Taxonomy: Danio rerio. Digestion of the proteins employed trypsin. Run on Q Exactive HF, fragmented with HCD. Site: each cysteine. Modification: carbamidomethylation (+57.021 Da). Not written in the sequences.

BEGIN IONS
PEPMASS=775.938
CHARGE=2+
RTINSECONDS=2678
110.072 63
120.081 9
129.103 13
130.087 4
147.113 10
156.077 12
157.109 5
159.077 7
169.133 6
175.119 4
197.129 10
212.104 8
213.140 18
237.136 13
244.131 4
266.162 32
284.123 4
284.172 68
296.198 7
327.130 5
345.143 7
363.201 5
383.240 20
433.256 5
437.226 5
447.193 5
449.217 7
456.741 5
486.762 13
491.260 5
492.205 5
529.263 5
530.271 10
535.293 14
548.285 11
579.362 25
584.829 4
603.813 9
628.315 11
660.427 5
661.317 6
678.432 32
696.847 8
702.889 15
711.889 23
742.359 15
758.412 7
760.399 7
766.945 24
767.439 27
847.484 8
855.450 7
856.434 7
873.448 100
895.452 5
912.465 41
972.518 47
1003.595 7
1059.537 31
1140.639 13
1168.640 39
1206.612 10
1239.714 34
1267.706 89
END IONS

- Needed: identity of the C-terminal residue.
  It is lysine (K).

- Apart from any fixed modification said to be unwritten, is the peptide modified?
  No reportable modification.

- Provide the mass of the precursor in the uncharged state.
  Multiplying (m/z − 1.00728) by 2 gives a neutral mass of 1549.861 Da.

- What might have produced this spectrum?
  - RYEVPIDVPVVHK, very strong

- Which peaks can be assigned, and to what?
  b7 at 873.448, b11 at 1267.706, y2 at 284.172, immonium H at 110.072, b8 at 972.518, b10 at 1168.640, a11 at 1239.714, y2-H2O at 266.162, y6 at 678.432, y5 at 579.362, precursor-H2O++ at 766.945, y3 at 383.240, b12++ at 702.889, b9++ at 535.293, b8++ at 486.762, a10 at 1140.639, y1-H2O at 129.103, int(VH) at 237.136, b5-NH3 at 628.315, b4 at 548.285, b4-H2O at 530.271, y1 at 147.113, int(VP) at 197.129, b6 at 758.412, int(VPV) at 296.198, y9 at 1003.595, b3 at 449.217, int(VP-CO) at 169.133, b7++ at 437.226, int(PVVH) at 433.256, y1-NH3 at 130.087, b10++ at 584.829
Likely co-fragmented peptide: GTADFFGLNHQTSR [z=2] - b2 at 159.077, y1 at 175.119, b4 at 345.143, y3 at 363.201, y4 at 491.260, y6 at 742.359, y7 at 855.450, y8 at 912.465, y9 at 1059.537, y10 at 1206.612